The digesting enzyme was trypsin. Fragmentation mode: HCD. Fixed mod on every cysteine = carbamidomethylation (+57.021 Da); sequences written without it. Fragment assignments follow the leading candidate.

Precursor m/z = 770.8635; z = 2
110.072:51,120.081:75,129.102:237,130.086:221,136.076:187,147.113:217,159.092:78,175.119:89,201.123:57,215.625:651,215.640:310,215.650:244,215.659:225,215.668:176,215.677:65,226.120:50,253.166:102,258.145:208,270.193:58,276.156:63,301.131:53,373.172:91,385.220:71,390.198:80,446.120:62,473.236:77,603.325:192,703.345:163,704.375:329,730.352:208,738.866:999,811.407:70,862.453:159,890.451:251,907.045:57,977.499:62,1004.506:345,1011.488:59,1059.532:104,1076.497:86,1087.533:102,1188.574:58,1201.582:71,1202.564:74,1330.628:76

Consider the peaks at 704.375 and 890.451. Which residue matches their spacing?
The gap is 186.076, which matches tryptophan (W), residue mass 186.079.

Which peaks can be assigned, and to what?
{"147.11": "y1 +K", "276.16": "y2 +E", "390.20": "y3 +N", "270.19": "b2 +LR", "385.22": "b3 +D", "603.33": "b5 +AF", "704.38": "b6 +T", "890.45": "b7 +W", "129.10": "y1-H2O", "130.09": "y1-NH3", "258.15": "y2-H2O", "373.17": "y3-NH3", "473.24": "y4-CH4SO", "253.17": "b2-NH3", "1087.53": "b9-CH4SO", "1201.58": "b10-CH4SO", "862.45": "a7", "738.87": "parent-CH4SO 2+", "120.08": "imm. F", "159.09": "imm. W"}

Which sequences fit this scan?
{"LRDAFTWNM(ox)NEK": "99%"}

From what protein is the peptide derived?
SWI/SNF-related matrix-associated actin-dependent regulator of chromatin subfamily B member 1-A (smarcb1a, Q5U379, Danio rerio), residues 188 to 199 (shared; other genes: 2).